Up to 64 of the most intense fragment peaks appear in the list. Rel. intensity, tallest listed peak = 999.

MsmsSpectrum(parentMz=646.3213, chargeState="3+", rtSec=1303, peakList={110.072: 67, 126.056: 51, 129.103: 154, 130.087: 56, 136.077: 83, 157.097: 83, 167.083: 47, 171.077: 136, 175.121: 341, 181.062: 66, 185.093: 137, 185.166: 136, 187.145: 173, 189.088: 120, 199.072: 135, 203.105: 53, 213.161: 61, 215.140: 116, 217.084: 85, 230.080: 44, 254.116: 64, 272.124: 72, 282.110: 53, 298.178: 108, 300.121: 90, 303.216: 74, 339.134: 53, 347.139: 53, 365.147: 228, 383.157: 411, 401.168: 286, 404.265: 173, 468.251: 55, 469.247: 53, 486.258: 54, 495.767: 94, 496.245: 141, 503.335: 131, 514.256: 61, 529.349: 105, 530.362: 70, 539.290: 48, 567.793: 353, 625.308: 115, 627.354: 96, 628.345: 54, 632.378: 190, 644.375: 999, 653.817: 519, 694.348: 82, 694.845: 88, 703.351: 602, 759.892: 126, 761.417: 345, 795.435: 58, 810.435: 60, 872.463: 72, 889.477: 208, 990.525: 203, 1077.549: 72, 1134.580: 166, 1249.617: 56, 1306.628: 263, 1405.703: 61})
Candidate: ESTTIVGDGSTQEEVTKR
Probability correct: 0.99
PTMs: none
Elemental formula: C78H133N23O34
Matched intensity: 66%
Cleavages seen: 15 of 17
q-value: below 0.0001
Measured neutral mass: 1935.942 Da
Order not fixed by the main ion series: E1-S2
Explained peaks: int VG-CO 129.103; int VG 157.097; y1+ 175.121; int TT-H2O 185.093; int IV-CO 185.166; int TI-CO 187.145; a2+ 189.088; b2-H2O+ 199.072; int TT 203.105; int IV 213.161; int TI 215.140; b2+ 217.084; int GDG 230.080; int VGD 272.124; b3-H2O+ 300.121; y2+ 303.216; b4-H2O+ 401.168; y3+ 404.265; y8++ 495.767; y4+ 503.335; b5-H2O+ 514.256; y9++ 539.290; y10++ 567.793; y11++ 625.308; y5+ 632.378; y12++ 653.817; y13-H2O++ 694.348; y13-NH3++ 694.845; y13++ 703.351; y14++ 759.892; y6+ 761.417; y7-NH3+ 872.463; y7+ 889.477; y8+ 990.525; y9+ 1077.549; y10+ 1134.580; y11+ 1249.617; y12+ 1306.628; y13+ 1405.703

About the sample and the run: Protease used: trypsin. Fragmentation | HCD.